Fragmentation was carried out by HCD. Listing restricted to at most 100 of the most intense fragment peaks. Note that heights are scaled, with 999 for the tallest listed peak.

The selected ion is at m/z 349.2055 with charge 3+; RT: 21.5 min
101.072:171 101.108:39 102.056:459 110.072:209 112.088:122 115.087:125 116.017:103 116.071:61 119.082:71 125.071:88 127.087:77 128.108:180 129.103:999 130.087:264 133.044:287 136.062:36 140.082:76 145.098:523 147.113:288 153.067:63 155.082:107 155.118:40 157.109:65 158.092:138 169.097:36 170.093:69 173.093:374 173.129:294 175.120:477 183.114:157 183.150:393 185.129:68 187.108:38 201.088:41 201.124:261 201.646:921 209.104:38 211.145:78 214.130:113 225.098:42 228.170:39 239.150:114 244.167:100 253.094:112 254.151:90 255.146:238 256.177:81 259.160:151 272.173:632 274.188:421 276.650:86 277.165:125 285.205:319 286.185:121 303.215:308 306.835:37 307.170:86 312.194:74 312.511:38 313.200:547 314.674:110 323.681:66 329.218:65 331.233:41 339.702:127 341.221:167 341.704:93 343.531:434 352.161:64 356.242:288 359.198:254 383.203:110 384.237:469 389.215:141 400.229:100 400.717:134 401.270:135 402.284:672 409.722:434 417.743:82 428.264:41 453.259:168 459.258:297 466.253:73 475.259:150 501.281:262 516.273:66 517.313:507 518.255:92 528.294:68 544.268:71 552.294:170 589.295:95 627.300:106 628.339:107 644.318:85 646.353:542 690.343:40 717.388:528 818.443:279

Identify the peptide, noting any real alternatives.
KVTAQ(deam)DVRK - 0.99

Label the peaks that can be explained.
101.108,a1
112.088,imm R-NH3
129.103,y1-H2O
130.087,y1-NH3
147.113,y1
201.646,y3++
211.145,b2-NH3
228.170,b2
259.160,y4++
285.205,y2-H2O
286.185,y2-NH3
303.215,y2
312.194,b3-NH3
314.674,y5-H2O++
323.681,y5++
329.218,b3
343.531,parent-NH3+++
359.198,y6++
400.717,y7-H2O++
402.284,y3
409.722,y7++
459.258,y8++
517.313,y4
627.300,b6-NH3
628.339,y5-H2O
644.318,b6
646.353,y5
717.388,y6
818.443,y7

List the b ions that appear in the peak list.
b2, b3 and b6.

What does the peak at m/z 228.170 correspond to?
m/z 228.170 corresponds to b2, i.e. the first 2 residues (KV), charge 1+.